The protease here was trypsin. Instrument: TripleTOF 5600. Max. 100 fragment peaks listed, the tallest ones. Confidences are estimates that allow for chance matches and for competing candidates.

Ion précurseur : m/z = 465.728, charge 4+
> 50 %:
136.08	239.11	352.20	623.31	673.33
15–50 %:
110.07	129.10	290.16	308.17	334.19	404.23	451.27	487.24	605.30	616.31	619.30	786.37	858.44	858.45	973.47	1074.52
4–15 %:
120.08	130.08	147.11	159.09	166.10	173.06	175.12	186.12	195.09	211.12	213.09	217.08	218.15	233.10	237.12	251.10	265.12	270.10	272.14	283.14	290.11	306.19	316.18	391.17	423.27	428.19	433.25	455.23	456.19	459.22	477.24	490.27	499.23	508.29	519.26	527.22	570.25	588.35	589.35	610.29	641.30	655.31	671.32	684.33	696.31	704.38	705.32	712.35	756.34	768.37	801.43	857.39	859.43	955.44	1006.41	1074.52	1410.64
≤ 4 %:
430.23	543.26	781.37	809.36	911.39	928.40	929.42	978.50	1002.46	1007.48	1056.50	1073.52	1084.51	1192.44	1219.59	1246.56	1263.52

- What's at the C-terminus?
  Lysine (K)

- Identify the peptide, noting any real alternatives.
  HTIVGDYTDGKGPDWAK
Match confidence: secure

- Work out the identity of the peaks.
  {"623.31": "b6", "673.33": "y6", "136.08": "Imm-Y", "239.11": "b2", "352.20": "b3", "487.24": "y9++", "1074.52": "y10", "451.27": "b4", "129.10": "y1-H2O", "858.45": "y8", "404.23": "y3", "605.30": "b6-H2O", "973.47": "y9", "616.31": "y5", "619.30": "y11++", "334.19": "b3-H2O", "110.07": "Imm-H", "786.37": "b7", "655.31": "y6-H2O", "705.32": "y13++", "147.11": "y1", "218.15": "y2", "508.29": "b5", "490.27": "b5-H2O", "768.37": "b7-H2O", "610.29": "y11-H2O++", "159.09": "Imm-W", "671.32": "b13++", "696.31": "y13-H2O++", "519.26": "y4", "130.08": "y1-NH3", "801.43": "y7", "186.12": "int GK", "237.12": "int YT-CO", "456.19": "int GPDW", "265.12": "int YT", "423.27": "a4", "173.06": "int GD", "211.12": "a2", "857.39": "b16++", "1056.50": "y10-H2O", "1219.59": "y11-H2O", "1002.46": "b9"}

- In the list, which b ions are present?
  b2, b3, b4, b5, b6, b7, b9, b13 and b16.

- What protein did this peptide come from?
  Serotransferrin (A0A8C1Y1W7), residues 532 to 548; the same sequence is also encoded elsewhere (other genes: 19).